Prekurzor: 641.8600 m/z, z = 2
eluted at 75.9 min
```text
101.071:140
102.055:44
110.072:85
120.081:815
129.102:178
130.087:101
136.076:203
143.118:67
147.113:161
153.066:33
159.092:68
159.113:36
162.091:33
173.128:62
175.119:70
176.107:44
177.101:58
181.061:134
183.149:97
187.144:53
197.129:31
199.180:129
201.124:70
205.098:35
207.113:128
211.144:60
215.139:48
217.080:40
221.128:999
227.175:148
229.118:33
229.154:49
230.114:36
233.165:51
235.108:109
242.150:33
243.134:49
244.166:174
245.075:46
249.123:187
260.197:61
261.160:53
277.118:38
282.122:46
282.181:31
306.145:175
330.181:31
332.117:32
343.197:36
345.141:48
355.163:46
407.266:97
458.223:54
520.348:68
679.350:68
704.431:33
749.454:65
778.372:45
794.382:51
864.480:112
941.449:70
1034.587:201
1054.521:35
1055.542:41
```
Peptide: TFGLDTQLFLK
Confidence: 90%
Formula: C61H95N13O17
Monoisotopic mass: 1281.6969 Da
Source protein: Nuclear pore complex protein Nup88 (mbo, Q9GYU8)
Position in protein: 125-135
Species: Drosophila melanogaster
Measured neutral mass: 1281.705 Da
Order not shown by the fragments: T1-F2, T6-Q7
Explained peaks: y1+ = 147.113; y2+ = 260.197; y3+ = 407.266; y4+ = 520.348; y6+ = 749.454; y7+ = 864.480; y9+ = 1034.587; b2+ = 249.123; b3+ = 306.145; y1-H2O+ = 129.102; y1-NH3+ = 130.087; a2+ = 221.128; int(FG-CO) = 177.101; int(LD-CO) = 201.124; int(FG) = 205.098; int(DT) = 217.080; int(LD) = 229.118; int(TQ) = 230.114; int(LF-CO) = 233.165; int(QL) = 242.150; int(LF) = 261.160; int(TQL) = 343.197; int(DTQ) = 345.141; int(LDTQ) = 458.223; imm Q = 101.071; imm F = 120.081

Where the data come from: The sample was taken from Drosophila melanogaster. The digest was prepared with trypsin. The peptide ions were fragmented by HCD; the mass spectrometer was Q Exactive.